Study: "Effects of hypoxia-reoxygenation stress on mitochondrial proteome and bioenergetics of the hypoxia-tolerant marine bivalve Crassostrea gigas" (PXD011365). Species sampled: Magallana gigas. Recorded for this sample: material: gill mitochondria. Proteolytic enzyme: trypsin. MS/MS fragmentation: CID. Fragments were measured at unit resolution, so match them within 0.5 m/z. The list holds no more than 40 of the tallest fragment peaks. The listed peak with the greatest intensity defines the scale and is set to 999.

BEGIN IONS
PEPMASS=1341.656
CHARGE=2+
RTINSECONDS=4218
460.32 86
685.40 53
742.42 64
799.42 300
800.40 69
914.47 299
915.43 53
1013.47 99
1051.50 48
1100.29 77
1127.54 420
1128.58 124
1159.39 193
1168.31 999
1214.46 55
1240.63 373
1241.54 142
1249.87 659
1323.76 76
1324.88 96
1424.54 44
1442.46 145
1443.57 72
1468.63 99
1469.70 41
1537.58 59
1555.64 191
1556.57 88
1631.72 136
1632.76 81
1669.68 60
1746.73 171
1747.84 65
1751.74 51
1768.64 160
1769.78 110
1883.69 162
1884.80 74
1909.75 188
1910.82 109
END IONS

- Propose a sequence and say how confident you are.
  AIYPNTLYDYEVLNVDGGPQPESK
Reliability: almost certain

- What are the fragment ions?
  460.32 y4 | 685.40 y6 | 742.42 y7 | 799.42 y8 | 800.40 y8+i | 914.47 y9 | 915.43 y9+i | 1013.47 y10 | 1051.50 b9 | 1127.54 y11 | 1128.58 y11+i | 1168.31 y21²⁺ | 1214.46 b10 | 1240.63 y12 | 1241.54 y12+i | 1249.87 y22²⁺ | 1424.54 b12-H2O | 1442.46 b12 | 1443.57 b12+i | 1468.63 y14 | 1469.70 y14+i | 1537.58 b13-H2O | 1555.64 b13 | 1556.57 b13+i | 1631.72 y15 | 1632.76 y15+i | 1669.68 b14 | 1746.73 y16 | 1747.84 y16+i | 1751.74 b15-NH3 | 1768.64 b15 | 1769.78 b15+i | 1883.69 b16 | 1884.80 b16+i | 1909.75 y17 | 1910.82 y17+i

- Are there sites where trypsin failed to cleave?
  None were missed.

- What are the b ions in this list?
  b9, b10, b12, b13, b14, b15 and b16.